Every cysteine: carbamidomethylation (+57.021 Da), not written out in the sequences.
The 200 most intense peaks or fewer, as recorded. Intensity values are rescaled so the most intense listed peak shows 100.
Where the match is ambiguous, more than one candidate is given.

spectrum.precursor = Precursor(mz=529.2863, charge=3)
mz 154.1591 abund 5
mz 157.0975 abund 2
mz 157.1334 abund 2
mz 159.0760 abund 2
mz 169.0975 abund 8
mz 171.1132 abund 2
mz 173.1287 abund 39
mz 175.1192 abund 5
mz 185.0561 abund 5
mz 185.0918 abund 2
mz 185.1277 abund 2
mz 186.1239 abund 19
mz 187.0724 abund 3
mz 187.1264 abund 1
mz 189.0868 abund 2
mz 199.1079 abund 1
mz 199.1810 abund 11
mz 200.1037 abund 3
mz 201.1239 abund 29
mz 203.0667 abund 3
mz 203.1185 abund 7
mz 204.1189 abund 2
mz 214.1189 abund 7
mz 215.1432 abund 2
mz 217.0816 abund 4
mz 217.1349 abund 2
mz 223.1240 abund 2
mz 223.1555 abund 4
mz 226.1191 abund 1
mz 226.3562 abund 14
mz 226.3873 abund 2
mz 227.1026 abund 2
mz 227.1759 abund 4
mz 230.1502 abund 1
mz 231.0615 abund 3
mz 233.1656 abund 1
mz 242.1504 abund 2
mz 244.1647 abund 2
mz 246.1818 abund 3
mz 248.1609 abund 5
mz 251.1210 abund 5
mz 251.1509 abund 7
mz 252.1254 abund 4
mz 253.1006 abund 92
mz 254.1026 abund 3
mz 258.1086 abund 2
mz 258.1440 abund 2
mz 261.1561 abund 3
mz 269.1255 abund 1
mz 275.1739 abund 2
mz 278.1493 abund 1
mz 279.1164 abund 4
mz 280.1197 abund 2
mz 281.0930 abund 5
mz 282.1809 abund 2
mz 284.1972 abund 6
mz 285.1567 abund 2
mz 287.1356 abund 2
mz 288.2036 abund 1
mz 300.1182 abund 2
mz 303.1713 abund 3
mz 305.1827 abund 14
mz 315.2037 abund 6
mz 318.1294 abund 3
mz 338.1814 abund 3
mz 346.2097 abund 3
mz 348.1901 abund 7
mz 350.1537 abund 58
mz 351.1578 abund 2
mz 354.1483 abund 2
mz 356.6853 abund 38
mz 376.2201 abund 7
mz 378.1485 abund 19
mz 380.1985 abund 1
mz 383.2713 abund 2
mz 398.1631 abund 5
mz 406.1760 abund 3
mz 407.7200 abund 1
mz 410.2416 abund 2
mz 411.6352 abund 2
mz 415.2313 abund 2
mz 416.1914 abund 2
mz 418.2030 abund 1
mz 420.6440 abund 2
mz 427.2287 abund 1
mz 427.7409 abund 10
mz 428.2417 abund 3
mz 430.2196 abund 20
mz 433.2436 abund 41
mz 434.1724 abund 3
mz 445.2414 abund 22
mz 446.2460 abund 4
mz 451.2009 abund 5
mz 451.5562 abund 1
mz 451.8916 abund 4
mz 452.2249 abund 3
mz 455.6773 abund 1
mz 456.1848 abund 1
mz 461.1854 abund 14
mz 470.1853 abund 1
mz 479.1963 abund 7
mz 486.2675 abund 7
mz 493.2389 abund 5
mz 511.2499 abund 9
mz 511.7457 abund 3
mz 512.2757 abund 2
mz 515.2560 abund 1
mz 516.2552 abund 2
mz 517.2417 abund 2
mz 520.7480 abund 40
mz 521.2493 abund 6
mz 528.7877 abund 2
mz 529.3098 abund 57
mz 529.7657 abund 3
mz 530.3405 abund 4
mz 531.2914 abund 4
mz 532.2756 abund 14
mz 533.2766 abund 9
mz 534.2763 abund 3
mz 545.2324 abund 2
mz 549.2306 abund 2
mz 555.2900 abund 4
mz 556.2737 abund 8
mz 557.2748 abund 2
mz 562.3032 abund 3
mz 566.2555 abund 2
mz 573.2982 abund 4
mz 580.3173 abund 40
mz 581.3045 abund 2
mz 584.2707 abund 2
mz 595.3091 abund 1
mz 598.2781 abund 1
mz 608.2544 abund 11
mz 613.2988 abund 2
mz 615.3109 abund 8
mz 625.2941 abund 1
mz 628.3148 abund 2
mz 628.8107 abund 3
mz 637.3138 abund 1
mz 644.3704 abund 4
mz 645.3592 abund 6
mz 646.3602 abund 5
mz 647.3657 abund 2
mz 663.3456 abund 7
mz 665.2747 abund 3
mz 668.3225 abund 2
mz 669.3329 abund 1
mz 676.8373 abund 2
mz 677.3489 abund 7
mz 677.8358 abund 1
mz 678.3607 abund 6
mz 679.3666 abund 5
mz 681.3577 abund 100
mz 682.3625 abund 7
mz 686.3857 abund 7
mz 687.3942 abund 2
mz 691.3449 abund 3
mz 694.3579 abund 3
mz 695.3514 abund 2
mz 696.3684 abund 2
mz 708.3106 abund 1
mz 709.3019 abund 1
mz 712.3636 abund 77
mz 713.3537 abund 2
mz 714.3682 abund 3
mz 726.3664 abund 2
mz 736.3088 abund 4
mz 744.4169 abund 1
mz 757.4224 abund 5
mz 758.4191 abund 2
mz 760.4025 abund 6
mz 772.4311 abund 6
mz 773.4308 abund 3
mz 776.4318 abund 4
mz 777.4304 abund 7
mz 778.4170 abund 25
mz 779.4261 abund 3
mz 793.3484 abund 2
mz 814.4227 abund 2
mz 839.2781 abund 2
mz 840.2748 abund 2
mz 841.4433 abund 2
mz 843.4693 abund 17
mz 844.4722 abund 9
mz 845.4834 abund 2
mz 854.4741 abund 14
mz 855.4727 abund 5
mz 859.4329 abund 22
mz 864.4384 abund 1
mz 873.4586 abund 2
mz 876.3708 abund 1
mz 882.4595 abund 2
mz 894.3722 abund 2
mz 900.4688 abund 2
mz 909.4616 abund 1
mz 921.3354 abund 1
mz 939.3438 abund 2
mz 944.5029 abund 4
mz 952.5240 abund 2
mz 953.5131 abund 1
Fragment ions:
261.1561	y3
348.1901	y4
445.2414	y5
223.1240	y5²⁺
573.2982	y6
686.3857	y7
757.4224	y8
854.4741	y9
427.7409	y9²⁺
227.1759	b2
900.4688	b9
186.1239	y2-H2O
427.2287	y5-H2O
214.1189	y5-H2O²⁺
555.2900	y6-H2O
556.2737	y6-NH3
278.1493	y6-H2O²⁺
628.3148	y13-NH3²⁺
714.3682	b7-H2O
882.4595	b9-H2O
199.1810	a2
187.1264	y2-H2O iso1
428.2417	y9²⁺ iso1
446.2460	y5 iso1
557.2748	y6-NH3 iso1
628.8107	y13-NH3²⁺ iso1
687.3942	y7 iso1
758.4191	y8 iso1
855.4727	y9 iso1
Best hit: LLSETSTPAIQPSGGK (prob. 90%)
Calculated mass: 1584.8359 Da | Mass error: +0.7 ppm | Matched intensity: 11% | Backbone bonds with an ion: 8 of 15 | Species: Homo sapiens | Measured neutral mass: 1584.837 Da | Order not shown by the fragments: S3-T7, G14-K16
Further peaks fit a co-eluting peptide: SLFPEGNPAK (2+, m/z 530.28): b2 201.1239, y3 315.2037, y5 486.2675, y6 615.3109, y7 712.3636, y8 859.4329

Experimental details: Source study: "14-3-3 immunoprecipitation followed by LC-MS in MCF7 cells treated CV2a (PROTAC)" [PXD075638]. Sample origin: Homo sapiens. The study tests whether a molecular glue-based PROTAC (CV2a), linking a 14-3-3/ERα stabilizer to a VHL ligand, stabilizes the 14-3-3/ERα complex in cells. MCF7 cells were treated with vehicle (DMSO) or 10 µM CV2a for 6 or 24 h, and endogenous 14-3-3 was immunoprecipitated and its interactors were profiled by label-free LC-MS/MS. Sample conditions: strain: MCF7; material: cells; extract: pan-14-3-3 immunoprecipitation. enzyme=trypsin. Setup: Orbitrap Exploris 480, HCD.